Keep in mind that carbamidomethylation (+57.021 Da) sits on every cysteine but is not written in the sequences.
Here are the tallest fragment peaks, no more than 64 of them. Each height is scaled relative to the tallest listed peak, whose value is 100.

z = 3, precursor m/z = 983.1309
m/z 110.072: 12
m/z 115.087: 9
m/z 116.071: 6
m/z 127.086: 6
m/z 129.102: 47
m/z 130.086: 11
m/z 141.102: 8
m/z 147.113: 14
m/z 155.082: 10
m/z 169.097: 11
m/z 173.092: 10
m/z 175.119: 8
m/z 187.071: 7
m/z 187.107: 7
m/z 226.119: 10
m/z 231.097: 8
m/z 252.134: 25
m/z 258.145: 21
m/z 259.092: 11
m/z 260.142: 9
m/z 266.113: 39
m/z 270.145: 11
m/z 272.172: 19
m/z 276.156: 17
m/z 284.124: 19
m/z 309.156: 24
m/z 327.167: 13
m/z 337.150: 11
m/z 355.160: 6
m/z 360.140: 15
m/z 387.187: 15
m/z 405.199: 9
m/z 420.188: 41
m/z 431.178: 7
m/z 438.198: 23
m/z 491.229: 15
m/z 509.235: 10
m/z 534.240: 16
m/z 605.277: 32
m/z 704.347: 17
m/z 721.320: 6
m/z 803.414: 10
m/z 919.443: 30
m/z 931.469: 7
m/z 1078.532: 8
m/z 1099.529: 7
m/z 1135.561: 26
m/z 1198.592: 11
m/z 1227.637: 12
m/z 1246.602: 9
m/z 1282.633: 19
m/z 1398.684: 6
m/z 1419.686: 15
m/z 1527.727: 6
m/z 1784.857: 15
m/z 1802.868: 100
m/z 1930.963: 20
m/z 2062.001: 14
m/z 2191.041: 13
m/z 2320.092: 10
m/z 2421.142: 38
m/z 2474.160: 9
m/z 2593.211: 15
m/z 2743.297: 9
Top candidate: EGPATATEEMKPGQTHFGFQVVAEEEK, 99%
Chemical formula: C128H195N33O45S
Calculated mass: 2946.3706 Da
Precursor mass error: +0.1 ppm
Backbone bonds with an ion: 22 of 26
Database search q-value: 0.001
Order taken from the database: E1-G2, P12-T15
Peak annotations: y16 = 1802.868; y1-H2O = 129.102; b3-H2O = 266.113; y21 = 2421.142; y5 = 605.277; y10 = 1135.561; PAT-H2O internal = 252.134; b5-H2O = 438.198; y2-H2O = 258.145; y17 = 1930.963; y11 = 1282.633; b3 = 284.124; y6 = 704.347; y2 = 276.156; y4 = 534.240; y3-H2O = 387.187; TEE internal = 360.140; y23 = 2593.211; y12 = 1419.686; y16-H2O = 1784.857; y1 = 147.113; y18 = 2062.001; y19 = 2191.041; a4 = 327.167; H immonium = 110.072; EE internal = 259.092; PA internal = 169.097; PAT internal = 270.145; b4-H2O = 337.150; y1-NH3 = 130.086; GPA internal = 226.119; AT internal = 173.092; GP internal = 155.082; y20 = 2320.092; b6-H2O = 509.235; y7 = 803.414; y3 = 405.199; y22²⁺ = 1246.602; MK internal = 260.142; y22-H2O = 2474.160; y25-H2O = 2743.297; PA-CO internal = 141.102; y9 = 1078.532; TE internal = 231.097; y8 = 931.469; ATEE internal = 431.178; b2 = 187.071; b4 = 355.160; GP-CO internal = 127.086

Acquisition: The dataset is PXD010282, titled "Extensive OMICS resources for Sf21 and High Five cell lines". Organisms in this study: Spodoptera frugiperda and Trichoplusia ni. Sample details: strain: Sf21; material: cells; extract: tryptic peptides, high pH reversed-phase prefractionated; method: MaxQuant Andromeda peak list, HCD FTMS. Digestion of the proteins employed trypsin. Fragments with a clear isotope pattern were recalculated as singly charged ions.